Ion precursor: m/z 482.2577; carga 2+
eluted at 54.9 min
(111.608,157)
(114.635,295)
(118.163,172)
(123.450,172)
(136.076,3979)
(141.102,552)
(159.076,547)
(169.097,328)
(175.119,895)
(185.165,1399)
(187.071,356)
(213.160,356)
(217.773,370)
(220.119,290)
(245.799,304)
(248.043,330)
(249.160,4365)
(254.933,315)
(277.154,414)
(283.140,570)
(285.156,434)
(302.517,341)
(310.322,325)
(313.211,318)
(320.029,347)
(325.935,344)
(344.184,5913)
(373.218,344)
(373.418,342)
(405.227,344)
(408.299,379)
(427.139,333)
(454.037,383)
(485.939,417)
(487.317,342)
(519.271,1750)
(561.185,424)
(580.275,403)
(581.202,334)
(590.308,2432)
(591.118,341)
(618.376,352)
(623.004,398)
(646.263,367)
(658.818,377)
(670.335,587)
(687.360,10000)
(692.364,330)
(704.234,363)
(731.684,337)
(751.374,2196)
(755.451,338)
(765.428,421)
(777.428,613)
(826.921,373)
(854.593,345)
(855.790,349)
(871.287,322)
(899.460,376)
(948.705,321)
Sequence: IYPANVMR
Confidence: 0.99
Molecular formula: C43H70N12O11S
Precursor error: +0.1 ppm
Bonds covered: 5 of 7
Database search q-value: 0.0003
Marked peaks: y1 175.119; y3 405.227; y4 519.271; y5 590.308; y6 687.360; y6^2 344.184; b2 277.154; y6-NH3 670.335; a2 249.160; internal PA-CO 141.102; internal PA 169.097; internal PAN 283.140; internal ANV 285.156; immonium Y 136.076

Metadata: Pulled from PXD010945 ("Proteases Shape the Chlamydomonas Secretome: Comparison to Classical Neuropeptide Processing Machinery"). The origin of the sample is Chlamydomonas reinhardtii. Recorded for this sample: material: soluble secretome of mating gametes; extract: SDS-PAGE gel slice, tryptic digest. Enzymatic digestion was performed using trypsin. Acquired on Orbitrap Fusion.